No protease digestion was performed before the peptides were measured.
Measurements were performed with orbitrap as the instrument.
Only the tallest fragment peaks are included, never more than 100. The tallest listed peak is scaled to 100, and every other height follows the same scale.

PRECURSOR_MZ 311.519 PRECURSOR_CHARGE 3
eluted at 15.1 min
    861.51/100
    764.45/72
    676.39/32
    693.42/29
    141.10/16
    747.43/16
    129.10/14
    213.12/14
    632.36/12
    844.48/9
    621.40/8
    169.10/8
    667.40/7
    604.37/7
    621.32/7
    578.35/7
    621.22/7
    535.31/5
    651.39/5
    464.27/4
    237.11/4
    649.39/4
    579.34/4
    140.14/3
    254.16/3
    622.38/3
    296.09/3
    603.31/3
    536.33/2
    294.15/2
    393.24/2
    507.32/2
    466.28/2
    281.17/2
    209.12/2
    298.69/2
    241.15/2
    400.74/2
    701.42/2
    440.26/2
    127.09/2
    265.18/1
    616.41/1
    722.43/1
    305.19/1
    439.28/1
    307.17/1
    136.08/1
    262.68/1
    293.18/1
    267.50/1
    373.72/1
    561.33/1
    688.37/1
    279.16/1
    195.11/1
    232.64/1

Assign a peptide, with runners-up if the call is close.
{"APAPRRAPP": 0.99}

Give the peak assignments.
213.12	y2
440.26	y4
298.69	y5++
693.42	y6
764.45	y7
861.51	y8
169.10	b2
649.39	b6
195.11	y2-H2O
579.34	y5-NH3
676.39	y6-NH3
747.43	y7-NH3
844.48	y8-NH3
632.36	b6-NH3
141.10	a2
621.40	a6
254.16	int PR
578.35	int PAPRR

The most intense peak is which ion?
m/z 861.51 is due to y8, that is, the last 8 residues (PAPRRAPP), charge 1+.

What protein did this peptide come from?
PAN2-PAN3 deadenylation complex catalytic subunit PAN2 (PAN2, Q504Q3), residues 417 to 425.